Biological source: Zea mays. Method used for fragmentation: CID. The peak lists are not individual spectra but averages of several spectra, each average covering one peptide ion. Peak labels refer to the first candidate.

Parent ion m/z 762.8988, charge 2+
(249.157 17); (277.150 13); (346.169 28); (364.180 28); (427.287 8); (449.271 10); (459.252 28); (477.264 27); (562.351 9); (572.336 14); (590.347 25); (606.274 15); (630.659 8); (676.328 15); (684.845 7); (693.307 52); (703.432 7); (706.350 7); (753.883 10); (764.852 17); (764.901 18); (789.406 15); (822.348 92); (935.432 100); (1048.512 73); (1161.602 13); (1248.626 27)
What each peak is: 606.274 y5, 693.307 y6 +S, 822.348 y7 +E, 935.432 y8 +L, 1048.512 y9 +L, 1161.602 y10 +I, 1248.626 y11 +S, 706.350 y12²⁺ +Y, 277.150 b2 +IY, 364.180 b3 +S, 477.264 b4 +I, 590.347 b5 +L, 703.432 b6 +L, 346.169 b3-H2O, 459.252 b4-H2O, 572.336 b5-H2O, 249.157 a2, 449.271 a4, 562.351 a5, 753.883 precursor-H2O²⁺, 427.287 int SILL
Proposed sequence: IYSILLESNTESR
How sure: secure
Mods: none
Matched intensity: 88%
Residues whose order the peaks leave open: N9-R13